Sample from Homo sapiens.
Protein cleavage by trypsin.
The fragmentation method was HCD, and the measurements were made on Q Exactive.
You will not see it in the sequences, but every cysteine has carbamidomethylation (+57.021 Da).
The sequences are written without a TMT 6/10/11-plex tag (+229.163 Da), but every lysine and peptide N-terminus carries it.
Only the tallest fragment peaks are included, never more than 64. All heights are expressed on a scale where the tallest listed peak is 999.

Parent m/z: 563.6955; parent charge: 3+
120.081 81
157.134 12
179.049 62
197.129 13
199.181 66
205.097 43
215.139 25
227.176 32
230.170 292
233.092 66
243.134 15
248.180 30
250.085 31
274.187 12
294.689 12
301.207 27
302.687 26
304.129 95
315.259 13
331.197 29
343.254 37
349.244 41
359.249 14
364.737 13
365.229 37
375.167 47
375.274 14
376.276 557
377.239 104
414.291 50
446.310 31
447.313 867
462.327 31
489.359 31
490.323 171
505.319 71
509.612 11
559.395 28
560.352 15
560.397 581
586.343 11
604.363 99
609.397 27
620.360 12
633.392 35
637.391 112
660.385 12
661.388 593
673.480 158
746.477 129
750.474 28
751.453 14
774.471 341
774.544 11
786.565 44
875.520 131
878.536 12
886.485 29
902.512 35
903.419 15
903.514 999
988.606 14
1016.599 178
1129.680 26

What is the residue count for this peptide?
The peptide is 11 residues long.

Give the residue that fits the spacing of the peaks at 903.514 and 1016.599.
A gap of 113.085 fits leucine or isoleucine (L/I), residue mass 113.084.

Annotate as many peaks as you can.
mz,ion
120.081,Imm-F
199.181,int. IL-CO
215.139,int. LE-CO
227.176,int. IL
230.170,cleaved tag
243.134,int. LE
349.244,a1
359.249,y1-NH3
376.276,y1
377.239,b1
447.313,y2
462.327,a2
490.323,b2
560.397,y3
604.363,b3
633.392,a4
661.388,b4
673.480,y4
746.477,a5
774.471,b5
786.565,y5
875.520,a6
886.485,b6-NH3
903.514,b6
988.606,a7
1016.599,b7
1129.680,b8

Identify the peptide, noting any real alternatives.
FLNGLEILLAK, 99%

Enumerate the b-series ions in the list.
b1, b2, b3, b4, b5, b6, b7 and b8.

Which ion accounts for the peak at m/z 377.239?
m/z 377.239 is identified as b1, representing the first residue (F), charge 1+.

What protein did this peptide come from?
Midasin (MDN1, Q9NU22), residues 3773 to 3783.

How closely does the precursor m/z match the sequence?
The calculated value is m/z 563.6954, and the resulting error is +0.3 ppm.